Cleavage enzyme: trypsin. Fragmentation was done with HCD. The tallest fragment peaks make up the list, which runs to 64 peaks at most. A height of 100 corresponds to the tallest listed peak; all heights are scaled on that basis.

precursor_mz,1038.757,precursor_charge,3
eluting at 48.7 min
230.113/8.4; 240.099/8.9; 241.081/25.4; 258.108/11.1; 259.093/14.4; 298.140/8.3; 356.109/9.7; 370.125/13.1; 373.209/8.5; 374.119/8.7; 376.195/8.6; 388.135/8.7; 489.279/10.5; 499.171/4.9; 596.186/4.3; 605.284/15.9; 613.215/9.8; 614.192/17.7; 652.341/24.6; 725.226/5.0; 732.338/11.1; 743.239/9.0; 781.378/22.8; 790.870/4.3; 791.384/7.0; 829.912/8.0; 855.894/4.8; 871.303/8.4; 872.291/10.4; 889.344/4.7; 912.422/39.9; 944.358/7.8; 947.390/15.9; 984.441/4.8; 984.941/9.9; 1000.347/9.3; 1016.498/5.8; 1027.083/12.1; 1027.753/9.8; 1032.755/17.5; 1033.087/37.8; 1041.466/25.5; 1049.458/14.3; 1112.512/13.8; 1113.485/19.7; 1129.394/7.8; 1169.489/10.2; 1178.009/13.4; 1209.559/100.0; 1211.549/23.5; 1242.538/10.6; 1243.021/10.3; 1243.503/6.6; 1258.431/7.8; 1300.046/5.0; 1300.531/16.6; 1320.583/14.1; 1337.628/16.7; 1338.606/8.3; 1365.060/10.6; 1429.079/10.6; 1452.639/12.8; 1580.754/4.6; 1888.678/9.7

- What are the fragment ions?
  376.195 = y3 | 489.279 = y4 | 652.341 = y5 | 781.378 = y6 | 912.422 = y7 | 1041.466 = y8 | 1112.512 = y9 | 1209.559 = y10 | 605.284 = y10^2+ | 1337.628 = y11 | 1452.639 = y12 | 1580.754 = y13 | 790.870 = y13^2+ | 984.441 = y16^2+ | 1113.485 = y18^2+ | 1178.009 = y19^2+ | 1242.538 = y20^2+ | 1300.046 = y21^2+ | 1429.079 = y23^2+ | 258.108 = b2 | 1320.583 = y11-NH3 | 1169.489 = y19-NH3^2+ | 240.099 = b2-H2O | 241.081 = b2-NH3 | 370.125 = b3-NH3 | 499.171 = b4-NH3 | 613.215 = b5-H2O | 614.192 = b5-NH3 | 743.239 = b6-NH3 | 871.303 = b7-H2O | 872.291 = b7-NH3 | 1000.347 = b8-H2O | 1129.394 = b9-H2O | 1258.431 = b10-H2O | 1888.678 = b15-NH3 | 944.358 = b15-H2O^2+ | 230.113 = a2 | 1032.755 = precursor-H2O^3+ | 1033.087 = precursor-NH3^3+ | 259.093 = internal-EE | 298.140 = internal-PAE | 356.109 = internal-EED-H2O | 374.119 = internal-EED | 388.135 = internal-EEE | 984.941 = y16^2+ iso1

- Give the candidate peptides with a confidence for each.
  QEEEDEEEEEEEKDQPAEMEYLNSR
How sure: 0.99